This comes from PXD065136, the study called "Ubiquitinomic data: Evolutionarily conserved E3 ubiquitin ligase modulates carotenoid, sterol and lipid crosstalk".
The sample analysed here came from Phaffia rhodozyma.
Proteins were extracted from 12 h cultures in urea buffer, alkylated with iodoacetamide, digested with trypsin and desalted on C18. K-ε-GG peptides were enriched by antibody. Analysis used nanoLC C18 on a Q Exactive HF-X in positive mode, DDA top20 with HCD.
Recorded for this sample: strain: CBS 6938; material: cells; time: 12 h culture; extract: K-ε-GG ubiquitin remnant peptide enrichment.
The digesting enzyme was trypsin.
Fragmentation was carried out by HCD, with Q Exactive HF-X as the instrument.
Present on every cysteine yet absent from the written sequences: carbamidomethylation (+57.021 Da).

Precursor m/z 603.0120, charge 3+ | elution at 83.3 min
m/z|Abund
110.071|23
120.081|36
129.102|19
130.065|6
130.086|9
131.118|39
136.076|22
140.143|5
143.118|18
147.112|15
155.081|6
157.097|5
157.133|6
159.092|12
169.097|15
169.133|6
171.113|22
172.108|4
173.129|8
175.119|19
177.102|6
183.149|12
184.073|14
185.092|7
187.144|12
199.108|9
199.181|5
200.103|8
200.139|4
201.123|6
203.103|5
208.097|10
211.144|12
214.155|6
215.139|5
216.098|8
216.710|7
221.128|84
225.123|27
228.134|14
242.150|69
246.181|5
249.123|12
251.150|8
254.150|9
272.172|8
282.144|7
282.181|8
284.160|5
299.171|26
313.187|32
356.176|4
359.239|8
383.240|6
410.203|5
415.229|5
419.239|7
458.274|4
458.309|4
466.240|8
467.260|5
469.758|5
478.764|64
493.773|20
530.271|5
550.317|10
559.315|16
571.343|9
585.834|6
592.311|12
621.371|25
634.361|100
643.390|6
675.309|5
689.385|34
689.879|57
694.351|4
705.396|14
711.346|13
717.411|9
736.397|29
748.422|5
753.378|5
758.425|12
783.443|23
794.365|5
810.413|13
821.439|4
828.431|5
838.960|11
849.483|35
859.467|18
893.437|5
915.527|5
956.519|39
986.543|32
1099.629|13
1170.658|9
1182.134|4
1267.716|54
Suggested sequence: IQAVQPALHLDYVALR, high, 99%
Monoisotopic mass: 1806.0152 Da
Mass error: -0.6 ppm
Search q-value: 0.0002
Observed mass: 1806.014 Da
Residues whose order the peaks leave open: I1-Q2, V4-Q5, A14-L15
Ions assigned: 110.071 = immonium H | 136.076 = immonium Y | 143.118 = int. AV-CO | 169.097 = int. PA | 171.113 = int. AV | 172.108 = int. QA-CO | 175.119 = y1 | 200.103 = int. QA | 200.139 = int. VQ-CO | 214.155 = a2 | 225.123 = b2-NH3 | 228.134 = int. VQ | 242.150 = b2 | 251.150 = int. LH | 282.181 = int. PAL | 299.171 = int. QAV | 313.187 = b3 | 359.239 = y3 | 419.239 = int. PALH | 458.309 = y4 | 493.773 = y8++ | 550.317 = y9++ | 585.834 = y10++ | 621.371 = y5 | 634.361 = y11++ | 689.385 = y12-H2O++ | 689.879 = y12-NH3++ | 736.397 = y6 | 783.443 = y14++ | 838.960 = y15-NH3++ | 849.483 = y7 | 986.543 = y8 | 1099.629 = y9 | 1170.658 = y10 | 1267.716 = y11